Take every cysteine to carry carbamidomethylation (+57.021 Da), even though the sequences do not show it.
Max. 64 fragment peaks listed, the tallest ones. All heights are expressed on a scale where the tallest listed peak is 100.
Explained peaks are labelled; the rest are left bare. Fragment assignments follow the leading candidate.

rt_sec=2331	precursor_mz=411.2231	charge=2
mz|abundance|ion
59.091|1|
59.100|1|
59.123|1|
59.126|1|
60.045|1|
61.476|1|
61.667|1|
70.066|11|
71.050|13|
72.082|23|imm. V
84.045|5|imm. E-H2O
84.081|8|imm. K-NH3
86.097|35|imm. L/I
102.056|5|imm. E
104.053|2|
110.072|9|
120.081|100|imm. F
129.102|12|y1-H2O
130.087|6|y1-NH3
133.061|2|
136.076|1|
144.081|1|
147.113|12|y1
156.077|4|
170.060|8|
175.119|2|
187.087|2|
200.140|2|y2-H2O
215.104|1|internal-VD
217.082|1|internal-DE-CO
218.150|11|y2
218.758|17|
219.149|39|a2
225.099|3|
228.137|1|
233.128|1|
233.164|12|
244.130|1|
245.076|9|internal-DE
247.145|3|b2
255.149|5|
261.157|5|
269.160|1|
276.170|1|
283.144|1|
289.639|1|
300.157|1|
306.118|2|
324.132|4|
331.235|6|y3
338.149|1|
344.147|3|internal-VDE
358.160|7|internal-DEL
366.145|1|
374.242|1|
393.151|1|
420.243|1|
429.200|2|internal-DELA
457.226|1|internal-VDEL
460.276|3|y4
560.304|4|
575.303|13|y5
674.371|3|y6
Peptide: FVDELAK
Conf.: almost certain
Mods: none; Chemical formula: C38H60N8O12; Theoretical neutral mass: 820.4331 Da; Measured neutral mass: 820.432 Da; Order taken from the database: none

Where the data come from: This one is from Drosophila melanogaster. Dissected flight muscle (30 flies per sample) processed with iST kit (trypsin); peptides separated on 25 cm C18 nanoLC column, 100 min gradient; Q Exactive HF, data-dependent top-10 acquisition, label-free. The sample: material: flight muscle. The protease used was trypsin. The spectra come from Q Exactive HF, and fragmentation was by HCD.